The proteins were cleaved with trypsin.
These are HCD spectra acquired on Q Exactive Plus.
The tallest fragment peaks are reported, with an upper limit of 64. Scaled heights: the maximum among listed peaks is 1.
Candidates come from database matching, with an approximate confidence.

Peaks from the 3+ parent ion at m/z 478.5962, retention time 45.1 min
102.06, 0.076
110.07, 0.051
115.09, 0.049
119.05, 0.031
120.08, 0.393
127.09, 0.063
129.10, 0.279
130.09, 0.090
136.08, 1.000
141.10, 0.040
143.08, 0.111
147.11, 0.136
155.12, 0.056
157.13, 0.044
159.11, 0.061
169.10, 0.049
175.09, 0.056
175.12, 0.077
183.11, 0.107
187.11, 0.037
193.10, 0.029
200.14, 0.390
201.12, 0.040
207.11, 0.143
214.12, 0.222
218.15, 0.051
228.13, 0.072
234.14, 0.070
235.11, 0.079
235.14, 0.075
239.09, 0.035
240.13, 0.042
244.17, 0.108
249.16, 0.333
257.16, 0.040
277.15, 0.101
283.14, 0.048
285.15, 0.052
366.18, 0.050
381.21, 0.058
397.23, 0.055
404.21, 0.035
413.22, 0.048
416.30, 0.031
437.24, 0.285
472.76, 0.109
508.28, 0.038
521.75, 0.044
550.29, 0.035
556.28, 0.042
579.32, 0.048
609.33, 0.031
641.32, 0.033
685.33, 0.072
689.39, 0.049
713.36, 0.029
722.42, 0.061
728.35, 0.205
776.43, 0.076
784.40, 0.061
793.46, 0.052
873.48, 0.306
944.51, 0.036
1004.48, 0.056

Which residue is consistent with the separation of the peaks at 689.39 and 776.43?
Gap of 87.04 observed, consistent with residue mass 87.03 for serine (S).

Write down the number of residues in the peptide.
It has 14 residues.

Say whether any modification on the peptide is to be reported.
The answer is no.

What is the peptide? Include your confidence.
YLAAAAPSSADKLR
Confidence: very high, 99%

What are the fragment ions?
175.12 y1, 416.30 y3, 689.39 y6, 776.43 y7, 873.48 y8, 437.24 y8++, 944.51 y9, 472.76 y9++, 508.28 y10++, 579.32 y12++, 277.15 b2, 200.14 y3-NH3++, 257.16 y4-H2O++, 249.16 a2, 115.09 int(AA-CO), 141.10 int(AP-CO), 143.08 int(AA), 169.10 int(AP), 214.12 int(AAA), 240.13 int(AAP), 285.15 int(AAAA), 136.08 imm. Y
Another precursor seems to contribute: NIAMGYVETGNHK (3+), giving 147.11 y1, 228.13 b2, 556.28 y5, 685.33 y6, 784.40 y7, 1004.48 y9